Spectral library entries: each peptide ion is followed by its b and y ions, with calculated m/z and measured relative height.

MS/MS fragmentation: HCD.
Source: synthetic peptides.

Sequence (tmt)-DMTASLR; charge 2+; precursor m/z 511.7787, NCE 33
<peaks>
175.119 100 (y1+)
345.197 33 (b1+)
648.322 50 (b4+)
678.360 50 (y6+)
735.354 100 (b5+)
848.439 33 (b6+)
</peaks>

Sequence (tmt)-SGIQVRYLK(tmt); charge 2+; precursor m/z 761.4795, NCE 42
<peaks>
317.202 31 (b1+)
374.224 48 (b2+)
376.276 97 (y1+)
435.772 17 (b6++)
487.308 54 (b3+)
489.360 30 (y2+)
518.329 9 (y6++)
615.366 100 (b4+)
652.423 47 (y3+)
714.435 41 (b5+)
808.524 11 (y4+)
870.536 20 (b6+)
907.593 7 (y5+)
1033.599 7 (b7+)
1035.651 9 (y6+)
1146.683 8 (b8+)
1205.757 12 (y8+)
</peaks>

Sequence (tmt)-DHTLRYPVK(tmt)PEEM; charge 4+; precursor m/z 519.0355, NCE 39
<peaks>
150.058 54 (y1+)
241.632 9 (b2++)
279.101 4 (y2+)
284.835 4 (b5+++)
292.156 12 (b3++)
339.189 9 (b6+++)
345.197 56 (b1+)
348.698 3 (b4++)
371.540 3 (b7+++)
404.563 1 (b8+++)
408.144 2 (y3+)
426.748 56 (b5++)
482.256 15 (b2+)
505.196 11 (y4+)
523.649 100 (b9+++)
556.000 2 (b10+++)
556.806 7 (b7++)
583.304 7 (b3+)
599.014 27 (b11+++)
606.340 14 (b8++)
642.028 6 (b12+++)
696.388 5 (b4+)
796.439 2 (y11++)
862.454 3 (y5+)
1211.673 2 (b8+)
</peaks>

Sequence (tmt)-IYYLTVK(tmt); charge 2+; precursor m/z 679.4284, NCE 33
<peaks>
343.254 100 (b1+)
376.276 62 (y1+)
506.318 53 (b2+)
576.392 53 (y3+)
669.381 45 (b3+)
689.476 39 (y4+)
782.465 29 (b4+)
852.539 31 (y5+)
883.513 21 (b5+)
982.581 6 (b6+)
1015.603 45 (y6+)
</peaks>

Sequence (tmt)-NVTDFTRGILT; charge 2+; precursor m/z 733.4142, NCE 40
<peaks>
120.066 3 (y1+)
233.150 13 (y2+)
344.213 100 (b1+)
443.282 34 (b2+)
532.290 15 (b7++)
544.329 15 (b3+)
559.356 5 (y5+)
560.801 11 (b8++)
561.811 3 (y10++)
617.343 10 (b9++)
659.356 72 (b4+)
673.885 5 (b10++)
806.425 18 (b5+)
807.472 33 (y7+)
907.472 11 (b6+)
922.499 6 (y8+)
1023.547 7 (y9+)
1122.615 4 (y10+)
</peaks>

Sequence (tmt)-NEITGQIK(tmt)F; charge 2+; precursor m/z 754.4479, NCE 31
<peaks>
344.213 30 (b1+)
473.256 94 (b2+)
523.344 60 (y2+)
586.340 57 (b3+)
636.428 25 (y3+)
671.908 100 (b8++)
687.387 35 (b4+)
744.409 17 (b5+)
764.487 14 (y4+)
821.508 47 (y5+)
872.468 54 (b6+)
922.556 74 (y6+)
985.552 41 (b7+)
1035.640 40 (y7+)
1164.683 19 (y8+)
</peaks>